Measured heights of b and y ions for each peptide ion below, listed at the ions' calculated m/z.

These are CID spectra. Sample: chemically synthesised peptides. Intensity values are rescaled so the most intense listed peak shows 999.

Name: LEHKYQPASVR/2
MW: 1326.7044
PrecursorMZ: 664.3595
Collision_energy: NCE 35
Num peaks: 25
243.134 2 b2
265.158 1 y5 2+
274.187 12 y2
336.179 5 b5 2+
361.219 18 y3
380.193 126 b3
432.257 10 y4
474.767 82 y8 2+
484.253 1 b8 2+
508.288 166 b4
527.769 3 b9 2+
529.309 270 y5
543.296 999 y9 2+
577.304 9 b10 2+
607.817 40 y10 2+
657.368 150 y6
671.351 41 b5
799.410 128 b6
820.431 700 y7
896.462 4 b7
948.526 204 y8
967.500 20 b8
1054.532 9 b9
1085.585 21 y9
1153.600 23 b10

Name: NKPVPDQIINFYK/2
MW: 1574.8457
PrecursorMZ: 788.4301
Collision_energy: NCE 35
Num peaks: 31
243.145 37 b2
310.176 22 y2
326.177 3 b6 2+
340.198 6 b3
399.231 2 y6 2+
439.266 77 b4
446.748 1 b8 2+
457.245 16 y3
463.261 1 y7 2+
520.774 1 y8 2+
536.319 4 b5
560.311 6 b10 2+
569.301 99 y9 2+
571.287 40 y4
633.846 18 b11 2+
651.346 59 b6
667.361 147 y11 2+
684.372 33 y5
715.377 11 b12 2+
731.409 81 y12 2+
797.456 12 y6
892.489 18 b8
925.514 85 y7
1005.573 31 b9
1040.541 14 y8
1119.616 24 b10
1137.594 573 y9
1236.662 37 y10
1266.684 48 b11
1333.715 999 y11
1429.747 27 b12

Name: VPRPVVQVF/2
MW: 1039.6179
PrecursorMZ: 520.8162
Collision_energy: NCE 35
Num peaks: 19
166.086 39 y1
197.128 4 b2
265.155 138 y2
275.179 1 b5 2+
324.713 5 b6 2+
353.230 25 b3
388.742 495 b7 2+
393.213 33 y3
438.277 999 b8 2+
450.282 4 b4
471.282 16 y8 2+
492.282 13 y4
549.351 42 b5
648.419 107 b6
688.403 24 y6
776.478 408 b7
844.504 4 y7
875.546 105 b8
941.557 3 y8

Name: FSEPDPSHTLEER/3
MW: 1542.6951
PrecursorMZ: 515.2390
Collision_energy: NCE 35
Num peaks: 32
175.119 77 y1
217.106 121 y3 2+
235.108 94 b2
273.648 17 y4 2+
304.162 49 y2
324.172 34 y5 2+
364.150 130 b3
392.701 56 y6 2+
433.204 38 y3
436.217 45 y7 2+
449.190 48 b8 2+
461.203 44 b4
484.743 527 y8 2+
499.714 67 b9 2+
542.257 48 y9 2+
546.288 33 y4
556.256 21 b10 2+
576.230 94 b5
590.783 999 y10 2+
620.778 34 b11 2+
647.336 104 y5
655.305 276 y11 2+
673.283 69 b6
685.299 48 b12 2+
698.821 156 y12 2+
760.315 24 b7
784.395 33 y6
871.427 66 y7
897.374 6 b8
968.480 17 y8
998.421 1 b9
1083.506 1 y9

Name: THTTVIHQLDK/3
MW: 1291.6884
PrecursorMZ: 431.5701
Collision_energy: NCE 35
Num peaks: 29
147.113 105 y1
188.116 3 y3 2+
221.108 37 b4 2+
239.114 471 b2
252.145 6 y4 2+
262.140 36 y2
320.674 294 y5 2+
327.184 6 b6 2+
340.162 61 b3
375.224 70 y3
377.216 119 y6 2+
395.714 181 b7 2+
441.209 15 b4
459.743 90 b8 2+
477.274 157 y8 2+
503.282 183 y4
516.285 46 b9 2+
527.798 999 y9 2+
540.278 134 b5
573.799 687 b10 2+
596.328 71 y10 2+
640.341 256 y5
653.362 106 b6
753.425 85 y6
790.421 20 b7
852.494 45 y7
918.479 3 b8
953.541 7 y8
1054.589 1 y9

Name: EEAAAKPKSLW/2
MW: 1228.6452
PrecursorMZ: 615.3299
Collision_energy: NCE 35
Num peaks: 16
205.097 205 y1
259.092 76 b2
318.181 125 y2
330.130 115 b3
379.732 17 y6 2+
401.167 76 b4
405.213 43 y3
413.227 30 b8 2+
415.250 34 y7 2+
450.769 142 y8 2+
472.204 134 b5
486.287 999 y9 2+
513.285 202 b10 2+
533.308 46 y4
550.809 222 y10 2+
600.299 135 b6